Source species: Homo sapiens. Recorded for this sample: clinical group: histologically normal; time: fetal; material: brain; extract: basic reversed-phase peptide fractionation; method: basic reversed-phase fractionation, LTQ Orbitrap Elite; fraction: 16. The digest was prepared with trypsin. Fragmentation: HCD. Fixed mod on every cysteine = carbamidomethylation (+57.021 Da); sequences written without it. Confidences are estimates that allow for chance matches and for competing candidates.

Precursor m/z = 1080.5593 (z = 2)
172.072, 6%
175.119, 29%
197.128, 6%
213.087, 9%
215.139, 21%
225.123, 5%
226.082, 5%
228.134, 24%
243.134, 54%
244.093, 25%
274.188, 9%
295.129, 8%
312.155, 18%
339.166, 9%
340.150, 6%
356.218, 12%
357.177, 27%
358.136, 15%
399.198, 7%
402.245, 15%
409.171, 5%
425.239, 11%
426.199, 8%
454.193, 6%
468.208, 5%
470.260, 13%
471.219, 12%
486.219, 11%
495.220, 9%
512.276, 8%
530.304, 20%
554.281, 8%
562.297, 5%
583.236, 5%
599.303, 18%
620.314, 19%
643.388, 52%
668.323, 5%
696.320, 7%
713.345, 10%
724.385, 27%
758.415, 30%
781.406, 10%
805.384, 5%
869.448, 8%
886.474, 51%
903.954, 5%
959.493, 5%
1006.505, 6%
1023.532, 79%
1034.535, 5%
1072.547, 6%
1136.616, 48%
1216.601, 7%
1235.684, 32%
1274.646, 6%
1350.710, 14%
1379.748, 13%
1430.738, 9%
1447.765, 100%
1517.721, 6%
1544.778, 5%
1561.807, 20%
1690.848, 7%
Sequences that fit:
* LELNENPDVLHQDIQQVR [99%]
Modified residues: none
Formula: C92H150N28O32
Error: +3.2 ppm
Share of listed intensity explained: 86%
Protein match: Clavesin-1 (CLVS1, Q8IUQ0)
Location: 40-57
Measured neutral mass: 2159.104 Da
Order not shown by the fragments: L1-E2
Fragment annotation: 175.119 y1, 213.087 int PD, 215.139 a2, 225.123 b2-H2O, 226.082 int NE-H2O, 228.134 int LN, 243.134 b2, 244.093 int NE, 274.188 y2, 312.155 int PDV, 339.166 int ELN-H2O, 356.218 b3, 357.177 int ELN, 358.136 int NEN, 402.245 y3, 425.239 int PDVL, 426.199 int NPDV, 470.260 b4, 471.219 int LNEN, 486.219 int ELNE, 530.304 y4, 562.297 int PDVLH, 599.303 b5, 643.388 y5, 696.320 b6-NH3, 713.345 b6, 724.385 y12++, 758.415 y6, 781.406 y13++, 869.448 y7-NH3, 886.474 y7, 959.493 y16++, 1006.505 y8-NH3, 1023.532 y8, 1136.616 y9, 1235.684 y10, 1274.646 b11, 1350.710 y11, 1430.738 y12-NH3, 1447.765 y12, 1517.721 b13, 1544.778 y13-NH3, 1561.807 y13, 1690.848 y14